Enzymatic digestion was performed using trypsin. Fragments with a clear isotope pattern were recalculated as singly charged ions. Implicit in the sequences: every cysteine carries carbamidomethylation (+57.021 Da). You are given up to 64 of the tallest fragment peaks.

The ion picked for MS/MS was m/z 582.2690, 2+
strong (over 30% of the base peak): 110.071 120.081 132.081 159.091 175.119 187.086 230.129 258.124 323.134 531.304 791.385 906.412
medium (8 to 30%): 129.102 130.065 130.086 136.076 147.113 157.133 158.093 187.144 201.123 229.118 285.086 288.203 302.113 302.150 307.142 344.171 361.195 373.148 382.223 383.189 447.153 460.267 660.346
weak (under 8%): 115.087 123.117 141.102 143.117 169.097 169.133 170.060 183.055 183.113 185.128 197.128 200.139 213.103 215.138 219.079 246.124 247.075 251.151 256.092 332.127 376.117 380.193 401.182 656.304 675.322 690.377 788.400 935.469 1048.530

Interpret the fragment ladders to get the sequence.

The neutral mass is 1162.523 Da for the 2+ precursor at m/z 582.2690.

y ladder from the C-terminus, baseline water + proton = 19.018:
y1 175.119: +156.101 = R
y2 361.195: +186.076 = W
y3 460.267: +99.072 = V
y4 531.304: +71.037 = A
y5 660.346: +129.042 = E
y6 791.385: +131.039 = M
y7 906.412: +115.027 = D
MH+ minus the last y ion: 257.12 = possibly A + W, or E + K, or E + Q

Series: b; read from: N-terminus; start: a proton (1.007):
b2 258.124: +257.117 = possibly A + W, or E + Q
b3 373.148: +115.024 = D

What the steps support is [257.117 Da]DMEAVWR; they leave the rest open.

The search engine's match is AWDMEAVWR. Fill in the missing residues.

The gap of 257.117 is AW, calculated 257.116.
The peptide's calculated mass is 1162.523 Da.

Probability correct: 0.99
Fragment assignments: 175.119 [y1 +R] | 361.195 [y2 +W] | 460.267 [y3 +V] | 531.304 [y4 +A] | 660.346 [y5 +E] | 791.385 [y6 +M] | 906.412 [y7 +D] | 258.124 [b2 +AW] | 373.148 [b3 +D] | 158.093 [y1-NH3] | 344.171 [y2-NH3] | 230.129 [a2] | 219.079 [int DM-CO] | 247.075 [int DM] | 302.113 [int WD] | 332.127 [int MEA] | 376.117 [int DME] | 447.153 [int DMEA] | 159.091 [imm W]